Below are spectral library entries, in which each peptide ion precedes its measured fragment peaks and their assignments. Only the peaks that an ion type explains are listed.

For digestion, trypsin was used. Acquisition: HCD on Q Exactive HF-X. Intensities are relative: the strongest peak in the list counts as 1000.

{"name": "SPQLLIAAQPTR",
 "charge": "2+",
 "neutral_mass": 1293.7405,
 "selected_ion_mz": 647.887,
 "mz": [756.45, 643.36, 869.53, 101.07, 426.24, 982.62, 572.32, 313.15, 539.33, 157.10, 373.22],
 "intensity": [1000, 925, 861, 583, 535, 419, 397, 319, 310, 229, 220],
 "assignment": ["y7", "y6", "y8", "imm. Q", "b4", "y9", "y5", "b3", "b5", "a2", "y3"]}
Conf.: 0.99

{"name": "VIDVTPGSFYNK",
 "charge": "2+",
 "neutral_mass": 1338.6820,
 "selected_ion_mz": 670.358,
 "mz": [185.17, 812.40, 328.19, 1127.55, 213.16, 913.45, 316.15, 1012.52, 424.22, 187.11, 399.27, 201.13, 129.10, 795.38, 715.35, 215.11, 427.26, 528.31, 429.24, 298.14, 229.12, 261.16, 552.25, 571.30, 794.39, 406.71, 389.19, 658.33, 666.30, 895.44, 457.23],
 "intensity": [1000, 908, 642, 421, 371, 349, 123, 105, 104, 102, 100, 86, 83, 74, 74, 71, 68, 67, 65, 63, 63, 62, 58, 54, 52, 52, 42, 40, 38, 36, 33],
 "assignment": ["a2", "y7", "b3", "y10", "b2", "y8", "int(DVT)", "y9", "y3", "int(DV-CO)", "a4", "int(VT)", "y1-H2O", "y7-NH3", "y6", "int(DV)", "b4", "b5", "int(IDVT)", "int(DVT-H2O)", "int(ID)", "y2", "int(PGSFY)", "y4", "y7-H2O", "y7 2+", "int(PGSF)", "y5", "int(PGSFYN)", "y8-H2O", "y8 2+"]}
Conf.: 0.99